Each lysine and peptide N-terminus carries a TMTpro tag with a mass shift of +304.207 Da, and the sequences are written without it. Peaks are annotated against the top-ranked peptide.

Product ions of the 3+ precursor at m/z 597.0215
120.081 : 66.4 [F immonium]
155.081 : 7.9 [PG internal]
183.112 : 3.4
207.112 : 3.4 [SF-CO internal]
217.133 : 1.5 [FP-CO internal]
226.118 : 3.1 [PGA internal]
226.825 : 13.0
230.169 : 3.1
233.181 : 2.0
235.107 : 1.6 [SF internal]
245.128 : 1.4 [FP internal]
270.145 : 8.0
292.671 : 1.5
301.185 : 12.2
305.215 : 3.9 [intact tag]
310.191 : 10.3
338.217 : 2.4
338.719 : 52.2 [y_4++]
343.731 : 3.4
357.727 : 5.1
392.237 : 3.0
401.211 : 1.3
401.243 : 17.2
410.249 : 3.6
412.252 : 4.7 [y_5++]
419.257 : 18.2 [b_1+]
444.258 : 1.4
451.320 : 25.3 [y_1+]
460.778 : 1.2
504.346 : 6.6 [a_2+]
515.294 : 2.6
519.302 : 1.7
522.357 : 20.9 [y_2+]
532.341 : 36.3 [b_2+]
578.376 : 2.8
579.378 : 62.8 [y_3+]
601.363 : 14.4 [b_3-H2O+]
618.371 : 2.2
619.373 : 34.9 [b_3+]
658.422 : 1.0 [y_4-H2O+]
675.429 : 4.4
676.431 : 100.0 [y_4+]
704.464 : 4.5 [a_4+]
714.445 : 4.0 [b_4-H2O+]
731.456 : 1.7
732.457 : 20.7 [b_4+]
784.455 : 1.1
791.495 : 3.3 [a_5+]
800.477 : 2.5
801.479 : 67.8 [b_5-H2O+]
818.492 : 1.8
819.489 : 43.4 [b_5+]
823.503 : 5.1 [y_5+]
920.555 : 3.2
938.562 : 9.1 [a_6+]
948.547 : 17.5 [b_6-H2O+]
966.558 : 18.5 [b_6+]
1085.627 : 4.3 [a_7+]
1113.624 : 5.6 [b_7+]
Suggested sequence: NISLSFFPGAK - secure, 99%
Modified residues: only the fixed ones | Intensity explained: 85% | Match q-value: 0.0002 | Observed mass: 1788.043 Da | Stretches of unproven order: none

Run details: Proteins were cut into peptides with trypsin. Analysis was carried out on Orbitrap Fusion Lumos.